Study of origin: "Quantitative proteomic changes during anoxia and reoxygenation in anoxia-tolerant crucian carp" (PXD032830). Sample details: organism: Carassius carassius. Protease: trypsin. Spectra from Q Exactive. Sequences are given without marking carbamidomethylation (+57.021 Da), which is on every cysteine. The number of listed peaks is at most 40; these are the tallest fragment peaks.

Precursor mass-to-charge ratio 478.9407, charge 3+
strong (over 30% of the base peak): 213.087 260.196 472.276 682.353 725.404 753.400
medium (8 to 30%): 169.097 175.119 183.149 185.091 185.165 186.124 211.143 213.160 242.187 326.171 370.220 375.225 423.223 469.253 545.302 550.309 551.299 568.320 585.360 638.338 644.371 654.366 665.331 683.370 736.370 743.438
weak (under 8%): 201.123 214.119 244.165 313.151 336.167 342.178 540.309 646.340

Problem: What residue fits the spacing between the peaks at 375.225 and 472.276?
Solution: The gap comes to 97.051. The residue that fits is proline (P), residue mass 97.053.

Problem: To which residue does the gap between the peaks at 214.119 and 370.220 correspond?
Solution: Gap 156.101: arginine (R), residue mass 156.101.

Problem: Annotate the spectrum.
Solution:
m/z 260.196: y2+
m/z 375.225: y3+
m/z 472.276: y4+
m/z 585.360: y5+
m/z 214.119: b2+
m/z 370.220: b3+
m/z 568.320: b5+
m/z 753.400: b7+
m/z 242.187: y2-H2O+
m/z 550.309: b5-H2O+
m/z 551.299: b5-NH3+
m/z 665.331: b6-NH3+
m/z 736.370: b7-NH3+
m/z 186.124: a2+
m/z 725.404: a7+
m/z 169.097: int. AP
m/z 183.149: int. PL-CO
m/z 185.091: int. PD-CO
m/z 211.143: int. PL
m/z 213.087: int. PD
m/z 313.151: int. PTN
m/z 326.171: int. LPD
m/z 423.223: int. PLPD
m/z 469.253: int. RPTN

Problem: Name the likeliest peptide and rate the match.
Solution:
* NVRPTNAPLPDLK | 0.99

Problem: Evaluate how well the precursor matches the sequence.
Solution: Calculation gives m/z 478.9403, hence an error of +0.8 ppm.

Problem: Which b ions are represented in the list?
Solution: b2, b3, b5 and b7.